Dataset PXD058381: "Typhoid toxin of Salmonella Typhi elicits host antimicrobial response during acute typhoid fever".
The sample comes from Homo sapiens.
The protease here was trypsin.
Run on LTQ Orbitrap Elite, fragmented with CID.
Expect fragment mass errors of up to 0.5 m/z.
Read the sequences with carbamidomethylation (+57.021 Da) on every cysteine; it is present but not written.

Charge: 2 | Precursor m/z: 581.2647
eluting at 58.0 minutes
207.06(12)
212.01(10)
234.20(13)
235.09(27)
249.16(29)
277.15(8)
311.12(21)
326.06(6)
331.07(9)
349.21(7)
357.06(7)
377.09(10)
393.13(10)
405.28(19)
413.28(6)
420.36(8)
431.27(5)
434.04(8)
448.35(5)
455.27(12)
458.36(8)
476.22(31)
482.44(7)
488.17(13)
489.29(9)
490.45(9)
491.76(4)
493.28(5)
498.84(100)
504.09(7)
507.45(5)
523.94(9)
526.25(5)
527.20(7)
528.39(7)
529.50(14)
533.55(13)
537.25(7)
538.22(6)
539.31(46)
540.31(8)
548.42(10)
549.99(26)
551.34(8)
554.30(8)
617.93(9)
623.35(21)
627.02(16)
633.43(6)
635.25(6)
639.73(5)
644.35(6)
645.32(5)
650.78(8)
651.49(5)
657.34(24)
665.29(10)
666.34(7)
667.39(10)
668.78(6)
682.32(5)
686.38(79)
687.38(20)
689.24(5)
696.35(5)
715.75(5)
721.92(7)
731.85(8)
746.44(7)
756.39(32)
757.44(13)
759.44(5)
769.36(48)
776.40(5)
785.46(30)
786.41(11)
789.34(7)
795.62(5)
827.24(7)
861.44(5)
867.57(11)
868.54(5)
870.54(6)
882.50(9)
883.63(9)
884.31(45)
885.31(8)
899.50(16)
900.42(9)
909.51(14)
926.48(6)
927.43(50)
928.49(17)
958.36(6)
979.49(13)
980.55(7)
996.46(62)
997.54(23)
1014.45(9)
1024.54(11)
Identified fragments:
235.09	a2
349.21	a3
377.09	b3
458.36	b4-H2O
476.22	b4
498.84	y8^2
539.31	y4
540.31	y4 isotope
623.35	b5
686.38	y5
687.38	y5 isotope
785.46	y6
786.41	y6 isotope
882.50	y7-NH3
899.50	y7
900.42	y7 isotope
979.49	y8-NH3
980.55	y8-NH3 isotope
996.46	y8
997.54	y8 isotope
Assignment: [+27.9949]-HPNVFGFCR (confidence 90%)
Modifications: formylation on the N-terminus; Molecular formula: C52H72N16O13S; Mass error: -3.2 ppm; Matched intensity: 38%; Bond coverage: 5 of 8; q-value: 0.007; From protein: Histidine-rich glycoprotein (HRG, P04196); Residues: 211-219; Species: Homo sapiens; Precursor neutral mass: 1160.515 Da; Residues the ladder does not order: G6-R9